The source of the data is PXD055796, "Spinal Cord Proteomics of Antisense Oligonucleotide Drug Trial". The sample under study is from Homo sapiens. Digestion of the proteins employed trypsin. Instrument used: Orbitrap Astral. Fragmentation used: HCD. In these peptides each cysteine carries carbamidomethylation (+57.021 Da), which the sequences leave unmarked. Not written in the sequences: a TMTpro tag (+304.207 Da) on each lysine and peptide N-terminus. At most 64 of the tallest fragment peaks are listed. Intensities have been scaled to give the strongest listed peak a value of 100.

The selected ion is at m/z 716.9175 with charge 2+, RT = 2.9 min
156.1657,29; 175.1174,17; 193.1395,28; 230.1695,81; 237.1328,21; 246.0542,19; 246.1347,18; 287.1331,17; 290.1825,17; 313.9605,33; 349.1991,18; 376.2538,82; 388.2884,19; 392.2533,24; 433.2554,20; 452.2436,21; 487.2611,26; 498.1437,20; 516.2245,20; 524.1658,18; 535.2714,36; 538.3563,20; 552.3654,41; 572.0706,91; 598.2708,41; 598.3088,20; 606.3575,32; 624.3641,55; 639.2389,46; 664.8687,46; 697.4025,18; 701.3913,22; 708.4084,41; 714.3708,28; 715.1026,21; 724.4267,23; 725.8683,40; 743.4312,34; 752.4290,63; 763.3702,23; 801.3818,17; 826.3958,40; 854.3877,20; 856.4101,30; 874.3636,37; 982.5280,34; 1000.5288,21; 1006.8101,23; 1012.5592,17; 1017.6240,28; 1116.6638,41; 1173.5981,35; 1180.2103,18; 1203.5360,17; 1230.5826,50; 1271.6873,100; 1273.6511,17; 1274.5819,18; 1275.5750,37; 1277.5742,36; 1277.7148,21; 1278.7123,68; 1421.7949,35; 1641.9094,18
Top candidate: ATFQETK, 0.95
Chemical formula: C52[13C]14H107N11[15N]4O19
Monoisotopic mass: 1431.8219 Da
Bond coverage: 5 of 6
From protein: Integrin alpha-X (ITGAX, P20702)
Protein positions: 690-696
Observed mass: 1431.820 Da
Interpreted peaks: b1 = 376.25, y2 = 552.37, b3-18 = 606.36, b3 = 624.36, precursor-17^2 = 708.41, b4 = 752.43, b6 = 982.53